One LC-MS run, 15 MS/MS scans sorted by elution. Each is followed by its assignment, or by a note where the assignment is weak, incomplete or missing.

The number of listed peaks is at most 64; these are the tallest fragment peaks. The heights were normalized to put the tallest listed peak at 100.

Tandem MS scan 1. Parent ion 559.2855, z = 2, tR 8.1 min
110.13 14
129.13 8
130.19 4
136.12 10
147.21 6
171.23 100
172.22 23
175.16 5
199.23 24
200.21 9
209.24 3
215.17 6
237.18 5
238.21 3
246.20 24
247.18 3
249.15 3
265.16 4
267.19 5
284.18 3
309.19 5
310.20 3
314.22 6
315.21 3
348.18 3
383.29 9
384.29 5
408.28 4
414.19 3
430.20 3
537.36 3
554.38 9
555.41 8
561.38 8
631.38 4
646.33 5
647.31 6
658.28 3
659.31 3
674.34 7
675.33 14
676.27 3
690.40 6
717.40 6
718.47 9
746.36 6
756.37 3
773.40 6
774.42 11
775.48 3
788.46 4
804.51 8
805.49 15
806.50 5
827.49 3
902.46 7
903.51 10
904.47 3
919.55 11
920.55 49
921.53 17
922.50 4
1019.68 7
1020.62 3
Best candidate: VVDSYGNHVK 99%
PTMs: none; Share of listed intensity explained: 43%; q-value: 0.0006; Protein match: Hexamerin 70b (Hex70b, Q6J4Q1); Location: 342-351; Observed mass: 1116.556 Da
Fragment assignments:
| m/z | ion |
|---|---|
| 171.23 | a2 |
| 199.23 | b2 |
| 246.20 | y2 |
| 110.13 | Imm-H |
| 919.55 | y8 |
| 136.12 | Imm-Y |
| 554.38 | y5 |
| 383.29 | y3 or b4-H2O |
| 718.47 | b7-NH3 |
| 804.51 | y7 |
| 129.13 | y1-H2O |
| 902.46 | y8-NH3 |
| 147.21 | y1 |
| 314.22 | b3 |
| 537.36 | y5-NH3 |

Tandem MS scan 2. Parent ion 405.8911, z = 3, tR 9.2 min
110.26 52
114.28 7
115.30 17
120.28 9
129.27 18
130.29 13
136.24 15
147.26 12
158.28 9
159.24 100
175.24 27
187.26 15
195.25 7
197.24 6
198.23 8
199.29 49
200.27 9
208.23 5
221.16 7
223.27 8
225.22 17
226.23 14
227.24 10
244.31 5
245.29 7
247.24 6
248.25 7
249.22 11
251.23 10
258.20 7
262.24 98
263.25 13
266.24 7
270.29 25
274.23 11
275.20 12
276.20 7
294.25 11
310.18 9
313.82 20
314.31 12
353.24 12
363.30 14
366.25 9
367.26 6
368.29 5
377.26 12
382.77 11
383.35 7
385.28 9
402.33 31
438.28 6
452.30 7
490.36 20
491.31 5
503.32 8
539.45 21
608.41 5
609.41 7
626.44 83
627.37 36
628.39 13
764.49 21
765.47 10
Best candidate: ILPQHHLDSR 99%
PTMs: none; Share of listed intensity explained: 32%; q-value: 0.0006; Protein match: Hexamerin 110 (Hex110, A0A7M6UMR7); Location: 161-170; Observed mass: 1214.651 Da
Fragment assignments:
| m/z | ion |
|---|---|
| 262.24 | y2 |
| 110.26 | Imm-H |
| 199.29 | a2 |
| 175.24 | y1 |
| 764.49 | y6 |
| 490.36 | y4 |
| 377.26 | y3 |
| 314.31 | y5++ |
| 382.77 | y6++ |
| 765.47 | y6 isotope |
| 609.41 | y5-H2O |
| 245.29 | y2-NH3 |
| 452.30 | b4 |
| 491.31 | y4 isotope |
| 244.31 | y2-H2O |

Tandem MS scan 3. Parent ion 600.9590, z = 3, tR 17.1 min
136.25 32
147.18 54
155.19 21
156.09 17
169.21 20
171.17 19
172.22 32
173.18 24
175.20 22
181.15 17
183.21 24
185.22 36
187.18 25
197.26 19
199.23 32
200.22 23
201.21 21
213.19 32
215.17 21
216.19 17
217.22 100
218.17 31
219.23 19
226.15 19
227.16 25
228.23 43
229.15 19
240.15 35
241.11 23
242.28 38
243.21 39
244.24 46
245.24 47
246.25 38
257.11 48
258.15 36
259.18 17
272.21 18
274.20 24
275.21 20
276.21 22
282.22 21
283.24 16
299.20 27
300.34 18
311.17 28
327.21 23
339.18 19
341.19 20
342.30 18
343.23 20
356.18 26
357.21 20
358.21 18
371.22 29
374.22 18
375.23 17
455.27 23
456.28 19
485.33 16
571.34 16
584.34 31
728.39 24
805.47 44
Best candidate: none found
Observed mass: 1799.855 Da

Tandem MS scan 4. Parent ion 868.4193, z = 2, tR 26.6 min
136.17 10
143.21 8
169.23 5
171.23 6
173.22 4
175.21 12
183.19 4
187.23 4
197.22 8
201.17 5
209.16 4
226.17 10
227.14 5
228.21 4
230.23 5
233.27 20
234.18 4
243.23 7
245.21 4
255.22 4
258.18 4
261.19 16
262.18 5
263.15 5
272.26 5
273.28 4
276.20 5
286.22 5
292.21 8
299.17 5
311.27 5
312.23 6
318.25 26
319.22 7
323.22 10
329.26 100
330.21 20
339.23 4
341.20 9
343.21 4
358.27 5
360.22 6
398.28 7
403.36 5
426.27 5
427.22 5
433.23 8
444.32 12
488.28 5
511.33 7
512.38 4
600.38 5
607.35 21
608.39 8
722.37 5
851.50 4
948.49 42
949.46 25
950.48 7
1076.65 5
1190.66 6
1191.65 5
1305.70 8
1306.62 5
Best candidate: IFGIDNKPEDYN(deam)GPR 98%
PTMs: deamidation on N12; Share of listed intensity explained: 60%; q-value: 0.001; Protein match: protein disulfide-isomerase (412526, A0A7M7R900); Location: 99-113; Observed mass: 1734.824 Da
Fragment assignments:
| m/z | ion |
|---|---|
| 329.26 | y3 |
| 948.49 | y8 |
| 318.25 | b3 |
| 949.46 | y8 isotope |
| 607.35 | y5 |
| 233.27 | a2 |
| 261.19 | b2 |
| 444.32 | y4 |
| 175.21 | y1 |
| 136.17 | Imm-Y |
| 608.39 | y5 isotope |
| 1305.70 | y11 |
| 243.23 | b2-H2O |
| 312.23 | y3-NH3 |
| 1190.66 | y10 |
| 272.26 | y2 |
| 1306.62 | y11 isotope |
| 1076.65 | y9 |
| 722.37 | y6 |
| 403.36 | a4 |
| 1191.65 | y10 isotope |
| 311.27 | y3-H2O |
| 255.22 | y2-NH3 |
| 851.50 | y7 |

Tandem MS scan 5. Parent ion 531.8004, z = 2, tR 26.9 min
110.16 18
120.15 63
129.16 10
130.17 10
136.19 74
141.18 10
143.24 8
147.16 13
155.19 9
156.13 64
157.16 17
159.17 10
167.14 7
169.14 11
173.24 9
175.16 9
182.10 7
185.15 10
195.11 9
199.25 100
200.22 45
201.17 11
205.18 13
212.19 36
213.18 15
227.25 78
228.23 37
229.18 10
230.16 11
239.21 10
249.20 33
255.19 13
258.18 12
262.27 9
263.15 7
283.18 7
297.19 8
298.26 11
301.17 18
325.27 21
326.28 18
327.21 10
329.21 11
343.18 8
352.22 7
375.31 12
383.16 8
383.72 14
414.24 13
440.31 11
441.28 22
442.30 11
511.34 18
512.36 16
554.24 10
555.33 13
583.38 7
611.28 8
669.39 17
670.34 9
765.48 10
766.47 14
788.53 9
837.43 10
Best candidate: LLAPNIDAVH 99%
PTMs: none; Share of listed intensity explained: 30%; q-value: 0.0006; Protein match: Chitinase-like protein EN03 isoform X1 (LOC413324, A0A7M7IRR6); Location: 237-246; Observed mass: 1061.586 Da
Fragment assignments:
| m/z | ion |
|---|---|
| 199.25 | a2 |
| 227.25 | b2 |
| 156.13 | y1 |
| 441.28 | y4 |
| 110.16 | Imm-H |
| 326.28 | y3 |
| 255.19 | y2 |
| 298.26 | b3 |
| 554.24 | y5 |
| 765.48 | y7 |
| 383.16 | y7++ |

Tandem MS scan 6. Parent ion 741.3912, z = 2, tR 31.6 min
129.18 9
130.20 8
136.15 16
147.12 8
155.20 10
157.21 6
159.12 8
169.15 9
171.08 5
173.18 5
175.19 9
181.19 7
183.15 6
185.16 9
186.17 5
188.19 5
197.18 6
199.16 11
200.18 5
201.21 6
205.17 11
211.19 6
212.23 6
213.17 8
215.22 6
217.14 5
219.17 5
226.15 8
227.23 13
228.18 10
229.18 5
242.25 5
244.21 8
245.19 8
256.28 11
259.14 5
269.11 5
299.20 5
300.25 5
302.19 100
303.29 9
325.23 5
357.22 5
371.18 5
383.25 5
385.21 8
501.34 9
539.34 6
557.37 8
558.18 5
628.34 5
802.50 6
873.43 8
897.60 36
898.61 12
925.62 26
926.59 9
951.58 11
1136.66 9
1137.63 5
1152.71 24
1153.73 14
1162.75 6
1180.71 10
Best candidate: SRPISSTPVPGTPW 75%
Observed mass: 1480.768 Da
Fragment assignments:
| m/z | ion |
|---|---|
| 302.19 | y2 |
| 897.60 | a9 |
| 925.62 | b9 |
| 1152.71 | a12 |
| 227.23 | b2-NH3 |
| 205.17 | y1 |
| 1180.71 | b12 |
| 926.59 | b9 isotope |
| 244.21 | b2 |
| 159.12 | Imm-W |
| 385.21 | y3-H2O |
| 557.37 | y5 |
| 226.15 | b2-H2O |
| 539.34 | y5-H2O |
| 1162.75 | b12-H2O |
| 628.34 | b6 |

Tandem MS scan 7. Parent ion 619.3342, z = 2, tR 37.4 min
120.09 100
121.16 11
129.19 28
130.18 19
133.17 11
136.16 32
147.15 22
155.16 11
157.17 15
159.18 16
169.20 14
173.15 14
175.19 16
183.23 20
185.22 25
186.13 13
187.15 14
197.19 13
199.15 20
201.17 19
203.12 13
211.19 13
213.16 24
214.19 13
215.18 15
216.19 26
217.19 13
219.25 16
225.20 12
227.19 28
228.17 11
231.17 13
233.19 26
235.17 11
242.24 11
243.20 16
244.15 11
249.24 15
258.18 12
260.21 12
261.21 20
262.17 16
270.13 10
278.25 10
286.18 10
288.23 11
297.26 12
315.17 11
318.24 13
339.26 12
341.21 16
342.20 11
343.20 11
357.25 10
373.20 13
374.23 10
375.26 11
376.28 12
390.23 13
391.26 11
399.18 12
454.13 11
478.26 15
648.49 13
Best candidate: GAFNTVAVSLMK 99%
PTMs: none; Share of listed intensity explained: 23%; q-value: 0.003; Protein match: fumarate hydratase (LOC724321, A0A7M7MPS0); Location: 326-337; Observed mass: 1236.654 Da
Fragment assignments:
| m/z | ion |
|---|---|
| 120.09 | Imm-F |
| 129.19 | b2 |
| 147.15 | y1 |
| 478.26 | y4 |
| 390.23 | b4 |
| 648.49 | y6 |
| 373.20 | b4-NH3 or y3-H2O |
| 260.21 | y2-H2O |
| 258.18 | b3-H2O |
| 278.25 | y2 |

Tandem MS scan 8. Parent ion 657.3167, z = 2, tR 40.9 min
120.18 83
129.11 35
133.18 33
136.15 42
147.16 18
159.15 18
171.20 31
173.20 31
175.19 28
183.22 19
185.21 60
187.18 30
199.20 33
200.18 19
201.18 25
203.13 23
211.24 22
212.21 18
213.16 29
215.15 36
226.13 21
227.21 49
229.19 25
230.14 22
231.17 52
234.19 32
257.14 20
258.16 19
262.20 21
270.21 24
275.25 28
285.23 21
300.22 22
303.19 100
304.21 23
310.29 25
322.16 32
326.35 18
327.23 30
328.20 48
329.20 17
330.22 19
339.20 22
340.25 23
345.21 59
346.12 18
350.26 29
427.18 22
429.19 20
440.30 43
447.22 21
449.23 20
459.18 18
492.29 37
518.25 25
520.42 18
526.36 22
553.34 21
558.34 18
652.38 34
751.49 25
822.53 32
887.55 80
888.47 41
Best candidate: DDNFAVVLHHF 99%
PTMs: none; Share of listed intensity explained: 31%; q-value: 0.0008; Protein match: Quinone oxidoreductase-like protein 2-like (LOC552665, A0A7M6UW21); Location: 304-314; Observed mass: 1312.619 Da
Fragment assignments:
| m/z | ion |
|---|---|
| 303.19 | y2 |
| 120.18 | Imm-F |
| 345.21 | b3 |
| 231.17 | b2 |
| 328.20 | b3-NH3 |
| 440.30 | y3 |
| 492.29 | b4 |
| 652.38 | y5 |
| 822.53 | y7 |
| 213.16 | b2-H2O |
| 751.49 | y6 |
| 203.13 | a2 |
| 285.23 | y2-H2O |
| 553.34 | y4 |

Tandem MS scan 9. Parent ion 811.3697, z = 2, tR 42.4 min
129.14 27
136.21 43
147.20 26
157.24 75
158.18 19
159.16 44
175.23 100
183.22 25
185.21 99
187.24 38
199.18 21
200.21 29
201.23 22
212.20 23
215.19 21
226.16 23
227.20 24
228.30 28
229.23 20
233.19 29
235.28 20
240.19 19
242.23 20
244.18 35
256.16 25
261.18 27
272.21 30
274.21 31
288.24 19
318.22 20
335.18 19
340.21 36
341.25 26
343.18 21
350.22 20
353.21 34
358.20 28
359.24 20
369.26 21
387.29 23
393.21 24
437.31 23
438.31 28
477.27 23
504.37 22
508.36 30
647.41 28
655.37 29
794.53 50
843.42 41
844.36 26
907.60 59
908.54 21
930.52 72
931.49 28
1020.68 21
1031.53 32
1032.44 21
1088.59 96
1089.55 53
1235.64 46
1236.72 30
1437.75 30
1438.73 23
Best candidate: IASDFGTSGMFAFDR 99%
PTMs: none; Share of listed intensity explained: 46%; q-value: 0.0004; Protein match: Dolichyl-diphosphooligosaccharide--protein glycosyltransferase subunit 2 (LOC412045, A0A7M7LQ41); Location: 198-212; Observed mass: 1620.725 Da
Fragment assignments:
| m/z | ion |
|---|---|
| 175.23 | y1 |
| 185.21 | b2 |
| 1088.59 | y10 |
| 157.24 | a2 |
| 930.52 | y8 |
| 1089.55 | y10 isotope |
| 1235.64 | y11 |
| 843.42 | y7 |
| 244.18 | a3 |
| 1031.53 | y9 |
| 508.36 | y4 |
| 1236.72 | y11 isotope |
| 272.21 | b3 |
| 1437.75 | y13 |
| 655.37 | y5 |
| 931.49 | y8 isotope |
| 844.36 | y7 isotope |
| 437.31 | y3 |
| 1438.73 | y13 isotope |
| 387.29 | b4 |
| 369.26 | b4-H2O |
| 1032.44 | y9 isotope |

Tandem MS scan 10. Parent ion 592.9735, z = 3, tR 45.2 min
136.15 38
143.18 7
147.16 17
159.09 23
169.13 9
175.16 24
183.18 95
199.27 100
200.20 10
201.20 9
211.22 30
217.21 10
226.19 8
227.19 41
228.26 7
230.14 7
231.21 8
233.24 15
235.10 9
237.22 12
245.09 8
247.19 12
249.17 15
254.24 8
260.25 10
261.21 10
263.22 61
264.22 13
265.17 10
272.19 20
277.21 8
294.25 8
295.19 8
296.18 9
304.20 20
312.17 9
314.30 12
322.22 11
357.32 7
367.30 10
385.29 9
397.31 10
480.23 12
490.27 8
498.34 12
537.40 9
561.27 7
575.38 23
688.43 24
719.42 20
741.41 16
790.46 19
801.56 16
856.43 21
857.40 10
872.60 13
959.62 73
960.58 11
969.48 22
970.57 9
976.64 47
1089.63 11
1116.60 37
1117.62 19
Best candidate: ILYTGIFIDNEWHR 99%
PTMs: none; Share of listed intensity explained: 36%; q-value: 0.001; Protein match: Aldehyde dehydrogenase, mitochondrial (550687, A0A7M7R7A7); Location: 28-41; Observed mass: 1775.899 Da
Fragment assignments:
| m/z | ion |
|---|---|
| 199.27 | a2 |
| 227.19 | b2 |
| 136.15 | Imm-Y |
| 1116.60 | y8 |
| 175.16 | y1 |
| 159.09 | Imm-W |
| 969.48 | y7 |
| 856.43 | y6 |
| 790.46 | b7-H2O |
| 1117.62 | y8 isotope |
| 741.41 | y5 |
| 498.34 | y3 |
| 314.30 | y4++ |
| 857.40 | y6 isotope |
| 312.17 | y2 |
| 970.57 | y7 isotope |
| 295.19 | y2-NH3 |
| 294.25 | y2-H2O |

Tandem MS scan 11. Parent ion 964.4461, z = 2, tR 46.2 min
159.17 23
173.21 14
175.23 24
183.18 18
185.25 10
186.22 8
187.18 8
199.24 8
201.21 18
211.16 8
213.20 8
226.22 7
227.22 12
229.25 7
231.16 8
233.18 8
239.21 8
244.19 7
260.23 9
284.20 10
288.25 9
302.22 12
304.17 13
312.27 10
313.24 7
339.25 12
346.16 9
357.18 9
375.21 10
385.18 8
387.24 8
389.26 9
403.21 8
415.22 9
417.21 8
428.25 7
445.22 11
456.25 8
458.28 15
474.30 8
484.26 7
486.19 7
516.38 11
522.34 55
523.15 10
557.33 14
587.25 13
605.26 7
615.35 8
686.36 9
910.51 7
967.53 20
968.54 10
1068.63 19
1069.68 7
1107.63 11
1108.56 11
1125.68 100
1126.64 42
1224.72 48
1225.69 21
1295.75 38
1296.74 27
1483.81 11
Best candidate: VTEDGMAVGTGSWDSFLR 99%
PTMs: none; Share of listed intensity explained: 67%; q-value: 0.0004; Protein match: Guanine nucleotide-binding protein G(I)/G(S)/G(T) subunit beta-1 (410497, A0A7M7GQI4); Location: 321-338; Observed mass: 1926.878 Da
Fragment assignments:
| m/z | ion |
|---|---|
| 1125.68 | y10 |
| 522.34 | y4 |
| 1224.72 | y11 |
| 1126.64 | y10 isotope |
| 1295.75 | y12 |
| 1296.74 | y12 isotope |
| 175.23 | y1 |
| 159.17 | Imm-W |
| 1225.69 | y11 isotope |
| 967.53 | y8 |
| 1068.63 | y9 |
| 201.21 | b2 |
| 183.18 | b2-H2O |
| 173.21 | a2 |
| 302.22 | a3 |
| 1107.63 | y10-H2O |
| 1483.81 | y14 |
| 445.22 | b4 |
| 312.27 | b3-H2O |
| 968.54 | y8 isotope |
| 523.15 | y4 isotope |
| 288.25 | y2 |
| 686.36 | b7-H2O |
| 474.30 | a5 |
| 417.21 | a4 |
| 615.35 | b6-H2O |
| 484.26 | b5-H2O |
| 428.25 | b4-NH3 |
| 605.26 | a6 |
| 910.51 | y7 |
| 1069.68 | y9 isotope |

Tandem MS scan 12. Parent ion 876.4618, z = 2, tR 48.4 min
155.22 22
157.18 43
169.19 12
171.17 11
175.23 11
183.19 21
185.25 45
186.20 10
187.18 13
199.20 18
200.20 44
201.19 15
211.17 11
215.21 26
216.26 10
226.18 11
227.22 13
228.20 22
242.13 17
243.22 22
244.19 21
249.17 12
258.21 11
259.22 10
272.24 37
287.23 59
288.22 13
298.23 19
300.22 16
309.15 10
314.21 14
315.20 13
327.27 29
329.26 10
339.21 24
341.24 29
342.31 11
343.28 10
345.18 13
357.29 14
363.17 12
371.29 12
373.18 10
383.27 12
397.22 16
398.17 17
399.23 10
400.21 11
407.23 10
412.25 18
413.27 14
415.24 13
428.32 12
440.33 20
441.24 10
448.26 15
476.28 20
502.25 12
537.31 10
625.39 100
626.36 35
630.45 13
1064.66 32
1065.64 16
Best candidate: AIIEGGFPTQLPLQHM 75%
Observed mass: 1750.909 Da
Fragment assignments:
| m/z | ion |
|---|---|
| 625.39 | y5 |
| 287.23 | y2 |
| 185.25 | b2 |
| 157.18 | a2 |
| 626.36 | y5 isotope |
| 1064.66 | y9 |
| 298.23 | b3 |
| 1065.64 | y9 isotope |
| 397.22 | y3-H2O |
| 415.24 | y3 |

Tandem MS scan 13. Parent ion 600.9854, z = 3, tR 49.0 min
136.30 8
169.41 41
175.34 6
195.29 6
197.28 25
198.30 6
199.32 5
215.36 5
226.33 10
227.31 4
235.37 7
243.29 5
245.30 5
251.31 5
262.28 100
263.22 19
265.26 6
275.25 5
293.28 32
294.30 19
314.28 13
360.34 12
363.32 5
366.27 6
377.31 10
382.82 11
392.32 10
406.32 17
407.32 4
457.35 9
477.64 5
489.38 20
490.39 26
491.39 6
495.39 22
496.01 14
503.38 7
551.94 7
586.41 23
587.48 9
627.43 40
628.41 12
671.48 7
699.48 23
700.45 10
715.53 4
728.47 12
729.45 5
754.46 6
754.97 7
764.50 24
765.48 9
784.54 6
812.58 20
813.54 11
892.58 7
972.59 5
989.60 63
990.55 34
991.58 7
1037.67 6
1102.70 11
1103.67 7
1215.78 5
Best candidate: PPVYEILPQHHLDSR 99%
PTMs: none; Share of listed intensity explained: 66%; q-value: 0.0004; Protein match: Hexamerin 110 (Hex110, A0A7M6UMR7); Location: 156-170; Observed mass: 1799.934 Da
Fragment assignments:
| m/z | ion |
|---|---|
| 262.28 | y2 |
| 989.60 | y8 |
| 627.43 | y5 |
| 990.55 | y8 isotope |
| 490.39 | y4 |
| 764.50 | y6 |
| 586.41 | b5 |
| 699.48 | b6 |
| 495.39 | y8++ |
| 812.58 | b7 |
| 406.32 | y10+++ |
| 314.28 | y5++ |
| 628.41 | y5 isotope |
| 360.34 | y3-NH3 |
| 382.82 | y6++ |
| 1102.70 | y9 |
| 813.54 | b7 isotope |
| 700.45 | b6 isotope |
| 377.31 | y3 |
| 765.48 | y6 isotope |
| 587.48 | b5 isotope |
| 457.35 | b4 |
| 136.30 | Imm-Y |
| 671.48 | a6 |
| 1103.67 | y9 isotope |
| 551.94 | y9++ |
| 892.58 | y7 |
| 491.39 | y4 isotope |
| 175.34 | y1 |
| 195.29 | b2 |
| 754.46 | y12++ |
| 1037.67 | b9 |
| 972.59 | y8-NH3 |
| 1215.78 | y10 |
| 245.30 | y2-NH3 |

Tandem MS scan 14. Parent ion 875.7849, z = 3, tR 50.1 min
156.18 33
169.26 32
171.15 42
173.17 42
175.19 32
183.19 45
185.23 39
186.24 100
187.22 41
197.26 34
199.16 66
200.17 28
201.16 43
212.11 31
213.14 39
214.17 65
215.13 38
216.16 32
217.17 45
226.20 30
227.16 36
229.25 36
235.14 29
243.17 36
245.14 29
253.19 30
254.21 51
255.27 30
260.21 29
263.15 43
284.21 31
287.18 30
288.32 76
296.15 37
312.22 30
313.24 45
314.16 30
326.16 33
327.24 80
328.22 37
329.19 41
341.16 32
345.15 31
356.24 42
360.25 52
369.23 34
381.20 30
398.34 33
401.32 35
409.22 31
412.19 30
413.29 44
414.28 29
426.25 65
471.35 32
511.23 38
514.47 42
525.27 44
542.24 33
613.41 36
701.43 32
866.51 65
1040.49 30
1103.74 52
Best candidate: QSPLVTELSLYDVVNTPGVAADLSH 90%
PTMs: none; Share of listed intensity explained: 17%; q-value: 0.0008; Protein match: Malate dehydrogenase (408950, A0A7M7R6T1); Location: 49-73; Observed mass: 2624.333 Da
Fragment assignments:
| m/z | ion |
|---|---|
| 426.25 | b4 |
| 866.51 | y9 |
| 313.24 | b3 |
| 525.27 | b5 |
| 356.24 | y3 |
| 243.17 | y2 |
| 613.41 | y6 |
| 542.24 | y5 |
| 156.18 | y1 |
| 471.35 | y4 |

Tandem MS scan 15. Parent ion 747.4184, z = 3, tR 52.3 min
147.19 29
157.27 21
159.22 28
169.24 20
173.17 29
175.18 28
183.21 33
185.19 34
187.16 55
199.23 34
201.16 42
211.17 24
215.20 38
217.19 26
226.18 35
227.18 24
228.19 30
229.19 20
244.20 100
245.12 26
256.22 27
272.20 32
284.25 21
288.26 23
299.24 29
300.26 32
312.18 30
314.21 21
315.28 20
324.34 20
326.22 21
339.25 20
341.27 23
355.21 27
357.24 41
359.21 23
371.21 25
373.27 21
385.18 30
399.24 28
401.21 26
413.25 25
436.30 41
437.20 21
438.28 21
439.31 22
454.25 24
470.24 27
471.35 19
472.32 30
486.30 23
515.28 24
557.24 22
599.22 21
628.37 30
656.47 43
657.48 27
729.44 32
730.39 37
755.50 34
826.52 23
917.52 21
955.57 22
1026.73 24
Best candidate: LTDAAGVASLLTTAEAVVAELPK 99%
PTMs: none; Share of listed intensity explained: 37%; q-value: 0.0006; Protein match: Heat shock protein 60A (409384, A0A7M7R753); Location: 522-544; Observed mass: 2239.233 Da
Fragment assignments:
| m/z | ion |
|---|---|
| 244.20 | y2 |
| 187.16 | a2 |
| 656.47 | y6 |
| 357.24 | y3 |
| 215.20 | b2 |
| 226.18 | y2-H2O |
| 755.50 | y7 |
| 472.32 | b5 |
| 628.37 | b7 |
| 312.18 | b3-H2O |
| 147.19 | y1 |
| 401.21 | b4 |
| 1026.73 | y10 |
| 454.25 | b5-H2O |
| 486.30 | y4 |
| 826.52 | y8 |
| 557.24 | y5 or b12++ |
| 955.57 | y9 |
| 373.27 | a4 |
| 339.25 | y3-H2O |

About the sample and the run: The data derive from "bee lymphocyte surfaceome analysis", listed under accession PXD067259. The sample material stems from Apis mellifera. The study maps the cell surface proteome (surfaceome) of honey bee hemocytes to catalogue proteins that mediate immune cell interactions. Hemocytes were shaved with trypsin to release surface peptides, which were analysed by shotgun proteomics alongside transcriptomics. Recorded for this sample: material: hemocytes; extract: cell-surface tryptic shaving peptides. Proteins were proteolysed with trypsin. The instrument in this experiment was Orbitrap Exploris 240; ions were fragmented by HCD. Fragment masses are of low resolution, good to about 0.5 m/z.